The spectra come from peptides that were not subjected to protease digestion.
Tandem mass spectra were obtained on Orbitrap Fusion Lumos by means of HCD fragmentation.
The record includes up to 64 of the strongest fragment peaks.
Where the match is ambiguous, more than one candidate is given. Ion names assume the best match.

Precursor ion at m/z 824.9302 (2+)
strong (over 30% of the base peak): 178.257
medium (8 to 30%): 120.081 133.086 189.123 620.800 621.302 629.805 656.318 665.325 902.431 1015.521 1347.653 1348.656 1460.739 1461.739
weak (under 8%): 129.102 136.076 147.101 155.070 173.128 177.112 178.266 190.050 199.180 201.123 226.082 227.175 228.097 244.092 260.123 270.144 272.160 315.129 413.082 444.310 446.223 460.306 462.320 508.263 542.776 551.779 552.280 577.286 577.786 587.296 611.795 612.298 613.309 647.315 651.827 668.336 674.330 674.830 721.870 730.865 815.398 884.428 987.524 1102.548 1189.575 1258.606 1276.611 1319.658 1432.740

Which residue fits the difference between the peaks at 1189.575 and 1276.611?
Spacing 87.036 -> serine (S), residue mass 87.032.

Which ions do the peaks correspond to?
189.123: y2 +IG, 668.336: b6, 815.398: b7 +F, 902.431: b8 +S, 1015.521: b9 +L, 508.263: b9²⁺, 1102.548: b10 +S, 551.779: b10²⁺, 1189.575: b11 +S, 1276.611: b12 +S, 1347.653: b13 +A, 674.330: b13²⁺, 1460.739: b14 +L, 730.865: b14²⁺, 884.428: b8-H2O, 542.776: b10-H2O²⁺, 1258.606: b12-H2O, 629.805: b12-H2O²⁺, 665.325: b13-H2O²⁺, 721.870: b14-H2O²⁺, 987.524: a9, 1319.658: a13, 1432.740: a14, 272.160: SAL internal, 120.081: imm(F), 552.280: b10²⁺ isotope, 674.830: b13²⁺ isotope, 1348.656: b13 isotope, 1461.739: b14 isotope

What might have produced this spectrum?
{"GPLREDFSLSSSALIG": 0.99}

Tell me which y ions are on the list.
y2.

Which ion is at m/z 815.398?
The signal at m/z 815.398 is annotated b7: the first 7 residues (GPLREDF), charge 1+.

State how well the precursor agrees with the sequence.
The error is -0.6 ppm relative to the theoretical m/z of 824.9307.